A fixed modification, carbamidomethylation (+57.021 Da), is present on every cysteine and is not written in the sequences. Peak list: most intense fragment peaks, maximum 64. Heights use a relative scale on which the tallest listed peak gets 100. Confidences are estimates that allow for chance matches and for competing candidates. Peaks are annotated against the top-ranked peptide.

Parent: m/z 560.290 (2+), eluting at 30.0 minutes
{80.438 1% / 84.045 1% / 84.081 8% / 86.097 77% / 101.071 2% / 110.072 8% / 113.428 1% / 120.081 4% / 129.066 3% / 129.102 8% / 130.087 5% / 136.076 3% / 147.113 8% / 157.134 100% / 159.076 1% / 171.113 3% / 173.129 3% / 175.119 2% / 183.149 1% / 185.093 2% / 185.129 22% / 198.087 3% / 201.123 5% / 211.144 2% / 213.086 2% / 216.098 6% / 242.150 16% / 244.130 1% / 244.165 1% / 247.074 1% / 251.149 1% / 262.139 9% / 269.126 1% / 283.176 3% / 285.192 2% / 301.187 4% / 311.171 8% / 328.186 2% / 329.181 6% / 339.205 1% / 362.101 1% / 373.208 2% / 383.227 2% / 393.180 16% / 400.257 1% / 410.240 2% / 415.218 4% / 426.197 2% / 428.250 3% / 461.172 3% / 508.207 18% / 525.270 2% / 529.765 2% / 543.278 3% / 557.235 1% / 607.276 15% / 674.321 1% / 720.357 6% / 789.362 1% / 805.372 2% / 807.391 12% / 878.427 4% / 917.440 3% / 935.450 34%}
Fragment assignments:
immonium K-NH3	84.081
immonium L/I	86.097
int(GA-CO)	101.071
int(GA)	129.066
y1-H2O	129.102
y1-NH3	130.087
y1	147.113
a2	157.134
int(AS)	159.076
int(IG)	171.113
int(SL-CO)	173.129
b2	185.129
int(GAS-H2O)	198.087
int(SL)	201.123
int(GAS)	216.098
b3	242.150
y2-H2O	244.130
int(DM)	247.074
y2	262.139
int(LVD)	328.186
int(IGAS)	329.181
int(DMD)	362.101
y3	393.180
int(SLVD)	415.218
int(VDMD)	461.172
y4	508.207
y5	607.276
y6	720.357
y7	807.391
y8	878.427
y9-H2O	917.440
y9	935.450
Ranked matches: {"AIGASLVDMDK": "99%"}
Modified residues: none; Formula: C47H82N12O17S; Calculated monoisotopic mass: 1118.5642 Da; Explained intensity: 85%; Bond coverage: 9 of 10; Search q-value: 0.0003; Species: Trichuris suis; Neutral mass: 1118.565 Da; Stretches of unproven order: A1-I2

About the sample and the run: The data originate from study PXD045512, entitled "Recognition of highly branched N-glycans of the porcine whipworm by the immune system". Taxonomy: Trichuris suis. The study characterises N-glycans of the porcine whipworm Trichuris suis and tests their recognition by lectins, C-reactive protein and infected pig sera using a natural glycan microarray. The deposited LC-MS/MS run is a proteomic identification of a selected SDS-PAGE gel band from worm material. Protease: trypsin. For these measurements the instrument was Q Exactive.